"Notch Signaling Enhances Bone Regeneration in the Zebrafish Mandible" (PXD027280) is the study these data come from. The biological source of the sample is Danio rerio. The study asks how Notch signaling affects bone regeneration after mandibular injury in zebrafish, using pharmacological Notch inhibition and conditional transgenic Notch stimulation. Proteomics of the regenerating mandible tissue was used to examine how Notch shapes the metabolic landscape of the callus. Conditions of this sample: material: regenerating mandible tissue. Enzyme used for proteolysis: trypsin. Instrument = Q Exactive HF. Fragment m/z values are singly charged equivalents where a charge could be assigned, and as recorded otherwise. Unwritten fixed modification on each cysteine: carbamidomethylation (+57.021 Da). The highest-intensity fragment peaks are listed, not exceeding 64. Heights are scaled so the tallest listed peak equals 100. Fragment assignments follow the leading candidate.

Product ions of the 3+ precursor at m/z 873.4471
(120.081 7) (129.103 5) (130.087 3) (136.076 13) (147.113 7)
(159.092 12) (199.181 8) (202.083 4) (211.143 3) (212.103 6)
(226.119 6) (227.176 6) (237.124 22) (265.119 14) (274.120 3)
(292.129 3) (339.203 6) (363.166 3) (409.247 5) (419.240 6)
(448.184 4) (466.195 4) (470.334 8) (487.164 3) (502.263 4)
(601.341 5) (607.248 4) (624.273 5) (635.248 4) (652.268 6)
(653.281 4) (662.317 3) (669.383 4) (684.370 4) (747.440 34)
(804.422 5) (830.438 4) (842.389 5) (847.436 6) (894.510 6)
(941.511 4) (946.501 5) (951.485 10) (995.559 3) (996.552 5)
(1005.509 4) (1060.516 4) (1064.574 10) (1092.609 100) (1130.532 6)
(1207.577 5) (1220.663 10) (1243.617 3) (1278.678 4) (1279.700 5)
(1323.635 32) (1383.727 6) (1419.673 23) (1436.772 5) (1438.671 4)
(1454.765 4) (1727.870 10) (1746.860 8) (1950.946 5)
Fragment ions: 1323.635: y11, 951.485: y8-NH3, 199.181: a2, 227.176: b2, 1950.946: y18, 409.247: b4-H2O, 1278.678: b13-NH3, 1438.671: y12, 662.317: y11²⁺
First choice: LLEAQIATGGIIDPEESHRLPVEM, 60%; else other, 40%